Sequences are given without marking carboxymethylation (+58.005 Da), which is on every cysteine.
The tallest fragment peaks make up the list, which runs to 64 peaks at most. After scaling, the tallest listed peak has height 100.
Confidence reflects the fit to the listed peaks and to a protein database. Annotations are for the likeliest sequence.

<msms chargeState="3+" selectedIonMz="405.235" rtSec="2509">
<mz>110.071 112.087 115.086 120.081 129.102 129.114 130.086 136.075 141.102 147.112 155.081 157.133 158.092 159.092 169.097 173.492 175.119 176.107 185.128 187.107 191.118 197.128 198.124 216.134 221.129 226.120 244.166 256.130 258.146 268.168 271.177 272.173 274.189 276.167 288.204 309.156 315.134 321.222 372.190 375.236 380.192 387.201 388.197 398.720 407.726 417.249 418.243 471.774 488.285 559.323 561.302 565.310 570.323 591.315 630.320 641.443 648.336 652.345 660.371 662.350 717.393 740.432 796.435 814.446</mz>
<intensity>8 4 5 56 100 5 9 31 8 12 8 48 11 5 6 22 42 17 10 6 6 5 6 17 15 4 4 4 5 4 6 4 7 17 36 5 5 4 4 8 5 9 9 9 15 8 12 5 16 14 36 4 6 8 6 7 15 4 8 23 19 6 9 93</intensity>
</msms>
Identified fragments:
175.119	y1
288.204	y2
417.249	y3
488.285	y4
559.323	y5
660.371	y6
717.393	y7
814.446	y8
407.726	y8^2
471.774	y9^2
185.128	b2
158.092	y1-17
271.177	y2-17
796.435	y8-18
398.720	y8-18^2
157.133	a2
244.166	a3
256.130	int(PGT)
112.087	Imm-R-17
129.114	Imm-R
Call: ALSKPGTAAELR
How sure: 99%
Modifications: none; Chemical formula: C52H92N16O17; Theoretical neutral mass: 1212.6826 Da; Intensity explained: 40%; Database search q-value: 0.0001; Protein match: Dedicator of cytokinesis protein 9 (DOCK9, Q9BZ29); Protein positions: 19-30

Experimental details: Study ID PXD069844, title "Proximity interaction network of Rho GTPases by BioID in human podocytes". The origin of the sample is Homo sapiens. Conditions of this sample: material: immortalized podocytes, streptavidin pulldown; treatment: BioID bait Cdc42; genotype: wild type. Cleaved with trypsin. Spectra from Orbitrap Fusion.